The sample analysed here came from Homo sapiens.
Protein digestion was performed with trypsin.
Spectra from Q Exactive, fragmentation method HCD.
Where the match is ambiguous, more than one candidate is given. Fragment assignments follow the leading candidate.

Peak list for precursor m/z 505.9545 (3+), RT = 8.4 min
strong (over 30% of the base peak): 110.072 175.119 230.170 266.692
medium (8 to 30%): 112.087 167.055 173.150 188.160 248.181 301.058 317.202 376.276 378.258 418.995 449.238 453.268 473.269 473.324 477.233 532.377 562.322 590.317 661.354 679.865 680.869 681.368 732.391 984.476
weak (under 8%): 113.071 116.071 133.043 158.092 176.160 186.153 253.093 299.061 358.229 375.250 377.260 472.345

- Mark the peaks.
  110.072: imm H, 112.087: imm R-NH3, 133.043: imm C(cam), 158.092: y1-NH3, 175.119: y1, 230.170: tag ion, 253.093: internal-HD, 266.692: y2++, 317.202: b1, 449.238: a2, 477.233: b2, 532.377: y2, 562.322: a3, 590.317: b3, 661.354: b4, 732.391: b5, 984.476: b7

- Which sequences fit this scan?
  #1 [+229.1629]-SC[+57.0215]IAAHDK[+229.1629]R 99%